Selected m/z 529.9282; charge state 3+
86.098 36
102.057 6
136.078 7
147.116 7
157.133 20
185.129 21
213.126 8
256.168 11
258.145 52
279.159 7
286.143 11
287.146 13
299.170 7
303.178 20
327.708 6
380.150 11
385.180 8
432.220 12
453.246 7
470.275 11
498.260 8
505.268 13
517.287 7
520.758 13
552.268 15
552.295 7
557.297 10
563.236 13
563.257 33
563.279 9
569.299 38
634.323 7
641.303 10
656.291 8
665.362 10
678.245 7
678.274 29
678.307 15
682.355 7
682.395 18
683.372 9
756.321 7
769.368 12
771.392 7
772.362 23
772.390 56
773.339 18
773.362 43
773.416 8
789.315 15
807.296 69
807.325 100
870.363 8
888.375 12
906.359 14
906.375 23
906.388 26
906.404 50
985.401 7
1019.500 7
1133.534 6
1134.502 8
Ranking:
  ALAAQNIVEDMEQR: 99%
Modified residues: none
Elemental formula: C65H110N20O24S
Calculated monoisotopic mass: 1586.7723 Da
Cleavages seen: 10 of 13
Neutral mass: 1586.763 Da
Order not fixed by the main ion series: A1-L2, A4-Q5, Q13-R14
Fragment ions: Imm-L/I = 86.098, a2 = 157.133, b2 = 185.129, b3 = 256.168, y2 = 303.178, y3 = 432.220, b6-NH3 = 552.268, y4 = 563.257, b6 = 569.299, b7-NH3 = 665.362, y5 = 678.274, b7 = 682.395, y6-H2O = 789.315, y6 = 807.325, y7-H2O = 888.375, y7 = 906.404, y8 = 1019.500, y9 = 1133.534

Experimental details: The sample was obtained from Homo sapiens. Enzyme used for proteolysis: trypsin. Data were collected on TripleTOF 5600.